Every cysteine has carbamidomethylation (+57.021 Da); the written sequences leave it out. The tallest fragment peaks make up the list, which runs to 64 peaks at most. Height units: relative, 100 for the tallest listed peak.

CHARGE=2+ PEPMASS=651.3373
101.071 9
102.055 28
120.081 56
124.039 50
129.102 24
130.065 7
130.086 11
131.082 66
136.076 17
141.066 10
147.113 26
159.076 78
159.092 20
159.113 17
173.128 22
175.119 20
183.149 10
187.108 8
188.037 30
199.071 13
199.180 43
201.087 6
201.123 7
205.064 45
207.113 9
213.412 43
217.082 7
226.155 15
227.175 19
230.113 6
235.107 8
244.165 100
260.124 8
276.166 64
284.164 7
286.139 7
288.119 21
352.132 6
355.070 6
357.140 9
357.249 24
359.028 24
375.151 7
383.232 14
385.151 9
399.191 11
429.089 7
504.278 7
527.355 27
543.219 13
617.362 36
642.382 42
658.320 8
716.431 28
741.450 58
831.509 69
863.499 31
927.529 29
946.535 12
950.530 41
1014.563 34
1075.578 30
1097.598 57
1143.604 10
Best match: SAESWVDGLLPK, near certain, 99%
Chemical formula: C59H92N14O19
Theoretical neutral mass: 1300.6663 Da
Bond coverage: 9 of 11
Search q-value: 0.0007
Precursor neutral mass: 1300.660 Da
Residues the ladder does not order: S1-A2, G8-L9
Annotation: 102.055: E immonium, 129.102: y1-H2O, 130.086: y1-NH3, 131.082: a2, 141.066: b2-H2O, 147.113: y1, 159.076: b2, 159.092: W immonium, 226.155: y2-H2O, 244.165: y2, 260.124: a3, 286.139: int(DGL), 288.119: b3, 357.140: b4-H2O, 357.249: y3, 375.151: b4, 527.355: y5, 543.219: b5-H2O, 642.382: y6, 741.450: y7, 927.529: y8, 1014.563: y9, 1143.604: y10

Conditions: The sample was sourced from Nicotiana benthamiana. Recorded for this sample: material: leaf; extract: streptavidin-enriched biotinylated proteins; treatment: biotin labelling; method: Q Exactive HF, top7; pooled peak list. Protein digestion was performed with trypsin. Processing: isotope clusters collapsed and converted to charge 1; other peaks left as measured.